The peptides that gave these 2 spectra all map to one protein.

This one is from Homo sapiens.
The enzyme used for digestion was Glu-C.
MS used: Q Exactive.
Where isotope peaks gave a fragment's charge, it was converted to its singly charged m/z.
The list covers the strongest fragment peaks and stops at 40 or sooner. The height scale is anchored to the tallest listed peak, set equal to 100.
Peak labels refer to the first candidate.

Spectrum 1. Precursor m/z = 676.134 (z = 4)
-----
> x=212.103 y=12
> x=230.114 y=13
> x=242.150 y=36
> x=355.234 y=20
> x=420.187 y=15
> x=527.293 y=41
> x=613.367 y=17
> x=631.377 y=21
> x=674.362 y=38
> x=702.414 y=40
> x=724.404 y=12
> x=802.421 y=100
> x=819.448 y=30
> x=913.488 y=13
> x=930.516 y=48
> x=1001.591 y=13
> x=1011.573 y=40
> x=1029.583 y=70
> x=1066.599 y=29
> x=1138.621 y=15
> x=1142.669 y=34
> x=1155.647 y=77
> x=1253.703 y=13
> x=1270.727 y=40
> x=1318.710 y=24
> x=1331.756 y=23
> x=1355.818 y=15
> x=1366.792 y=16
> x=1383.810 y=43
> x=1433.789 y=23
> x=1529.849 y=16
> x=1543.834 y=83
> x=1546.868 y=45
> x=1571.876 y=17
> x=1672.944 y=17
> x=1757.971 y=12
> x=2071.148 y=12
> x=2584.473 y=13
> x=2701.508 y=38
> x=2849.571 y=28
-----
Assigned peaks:
m/z 631.377: y6
m/z 702.414: y7
m/z 1155.647: y11
m/z 1318.710: y12
m/z 1672.944: y15
m/z 527.293: b5
m/z 674.362: b6
m/z 802.421: b7
m/z 930.516: b8
m/z 1029.583: b9
m/z 1142.669: b10
m/z 1270.727: b11
m/z 1383.810: b12
m/z 1546.868: b13
m/z 1757.971: b15
m/z 2071.148: b18
m/z 613.367: y6-H2O
m/z 1138.621: y11-NH3
m/z 913.488: b8-NH3
m/z 1011.573: b9-H2O
m/z 1253.703: b11-NH3
m/z 1366.792: b12-NH3
m/z 1529.849: b13-NH3
m/z 1001.591: a9
m/z 1355.818: a12
m/z 2701.508: p
m/z 212.103: int(PN)
m/z 230.114: int(TQ)
m/z 242.150: int(LQ)
m/z 355.234: int(LQL)
First choice: LARADFQKVLQLYPNNKAAKTQLA
P(correct): 99%

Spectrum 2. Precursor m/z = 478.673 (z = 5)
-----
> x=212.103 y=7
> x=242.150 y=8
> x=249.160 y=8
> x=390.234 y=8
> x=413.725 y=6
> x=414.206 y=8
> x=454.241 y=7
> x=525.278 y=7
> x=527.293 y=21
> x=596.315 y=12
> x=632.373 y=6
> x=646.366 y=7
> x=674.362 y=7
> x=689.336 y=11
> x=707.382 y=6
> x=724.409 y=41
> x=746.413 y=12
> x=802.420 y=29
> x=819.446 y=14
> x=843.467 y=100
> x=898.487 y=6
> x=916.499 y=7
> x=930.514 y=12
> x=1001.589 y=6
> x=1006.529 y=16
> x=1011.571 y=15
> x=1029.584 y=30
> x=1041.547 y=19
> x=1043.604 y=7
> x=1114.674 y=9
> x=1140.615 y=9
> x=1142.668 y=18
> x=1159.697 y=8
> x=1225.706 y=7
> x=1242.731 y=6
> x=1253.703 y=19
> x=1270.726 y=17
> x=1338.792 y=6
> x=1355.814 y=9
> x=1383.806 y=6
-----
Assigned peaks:
m/z 390.234: y4
m/z 632.373: y6
m/z 746.413: y7
m/z 843.467: y8
m/z 1006.529: y9
m/z 527.293: b5
m/z 674.362: b6
m/z 802.420: b7
m/z 930.514: b8
m/z 1029.584: b9
m/z 1142.668: b10
m/z 1270.726: b11
m/z 1383.806: b12
m/z 413.725: y8-NH3^2+
m/z 1011.571: b9-H2O
m/z 1253.703: b11-NH3
m/z 646.366: a6
m/z 1001.589: a9
m/z 1114.674: a10
m/z 1242.731: a11
m/z 1355.814: a12
m/z 212.103: int(PN)
m/z 242.150: int(LQ)
m/z 414.206: int(ARAD)
m/z 454.241: int(PNNK)
m/z 525.278: int(PNNKA)
m/z 596.315: int(PNNKAA)
First choice: LARADFQKVLQLYPNNKAAKT
P(correct): 99%

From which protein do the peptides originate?
Peptidyl-prolyl cis-trans isomerase FKBP4 (FKBP4, Q02790).

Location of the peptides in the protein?
LARADFQKVLQLYPNNKAAKT (371-391), LARADFQKVLQLYPNNKAAKTQLA (371-394).

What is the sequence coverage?
They cover 5% of the protein, 24 of its 459 residues.